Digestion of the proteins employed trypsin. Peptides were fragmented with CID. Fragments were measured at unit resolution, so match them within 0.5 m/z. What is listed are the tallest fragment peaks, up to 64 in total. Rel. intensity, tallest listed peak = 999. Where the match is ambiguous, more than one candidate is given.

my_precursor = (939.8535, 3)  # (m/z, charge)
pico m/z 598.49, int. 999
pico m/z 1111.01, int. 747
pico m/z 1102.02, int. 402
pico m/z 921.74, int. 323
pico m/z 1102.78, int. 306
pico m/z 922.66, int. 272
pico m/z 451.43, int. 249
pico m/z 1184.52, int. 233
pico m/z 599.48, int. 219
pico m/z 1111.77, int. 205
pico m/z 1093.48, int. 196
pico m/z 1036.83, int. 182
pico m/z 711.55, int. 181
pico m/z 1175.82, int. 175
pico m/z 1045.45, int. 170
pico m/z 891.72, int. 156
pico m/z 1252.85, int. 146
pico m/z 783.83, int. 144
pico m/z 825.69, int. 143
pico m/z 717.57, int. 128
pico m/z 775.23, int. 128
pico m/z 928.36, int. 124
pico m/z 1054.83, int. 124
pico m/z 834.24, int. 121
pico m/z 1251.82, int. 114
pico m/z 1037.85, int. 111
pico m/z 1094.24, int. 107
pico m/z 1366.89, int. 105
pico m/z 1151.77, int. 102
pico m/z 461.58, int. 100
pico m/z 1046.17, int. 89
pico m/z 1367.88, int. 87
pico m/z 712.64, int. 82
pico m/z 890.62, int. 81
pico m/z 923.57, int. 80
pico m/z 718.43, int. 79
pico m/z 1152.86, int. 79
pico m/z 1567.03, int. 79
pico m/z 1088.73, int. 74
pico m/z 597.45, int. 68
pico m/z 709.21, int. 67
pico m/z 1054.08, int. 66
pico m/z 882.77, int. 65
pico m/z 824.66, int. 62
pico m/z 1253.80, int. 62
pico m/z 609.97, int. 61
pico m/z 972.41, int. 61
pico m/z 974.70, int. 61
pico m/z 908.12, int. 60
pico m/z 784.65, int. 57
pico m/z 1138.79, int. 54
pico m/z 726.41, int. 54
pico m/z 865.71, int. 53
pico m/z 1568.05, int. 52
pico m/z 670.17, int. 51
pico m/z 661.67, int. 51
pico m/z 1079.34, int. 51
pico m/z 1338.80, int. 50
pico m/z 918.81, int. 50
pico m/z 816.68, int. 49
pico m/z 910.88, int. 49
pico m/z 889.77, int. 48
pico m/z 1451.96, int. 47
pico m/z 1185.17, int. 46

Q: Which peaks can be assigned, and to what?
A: 598.49 y_2, 1111.01 b_17(2+), 1102.02 b_17-H2O(2+) or b_17-NH3(2+), 921.74 y_5, 451.43 y_1, 1184.52 b_18(2+), 599.48 y_2 iso1, 1036.83 y_6, 711.55 y_3, 891.72 b_13(2+), 1252.85 y_8, 783.83 b_11(2+) or y_11(2+), 717.57 b_10-H2O(2+), 775.23 y_11-H2O(2+) or b_11-NH3(2+), 834.24 b_12(2+), 1251.82 b_8, 1037.85 y_6 iso1, 1366.89 y_9, 1151.77 y_7, 461.58 y_5(2+), 1367.88 y_9 iso1, 712.64 y_3 iso1, 1152.86 y_7 iso1, 1567.03 y_11, 1088.73 b_7, 1054.08 b_16(2+), 824.66 y_4, 1253.80 y_8 iso1, 974.70 b_6, 726.41 b_10(2+), 865.71 y_12(2+), 1568.05 y_11 iso1, 670.17 b_9(2+), 1338.80 b_9, 1451.96 b_10

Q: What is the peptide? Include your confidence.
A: LK(+304.21)NDQANYSLNTDDPLIFK(+304.21), 99%

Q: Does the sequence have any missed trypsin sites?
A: Yes; the enzyme missed 1, after K2.

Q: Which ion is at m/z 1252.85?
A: It is y_8 at m/z 1252.85: the last 8 residues (TDDPLIFK), charge 1+.

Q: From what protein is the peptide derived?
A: Adenosine deaminase (ADA, P00813), residues 283 to 301.

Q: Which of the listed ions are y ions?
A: y1, y2, y3, y4, y5, y6, y7, y8, y9, y11 and y12.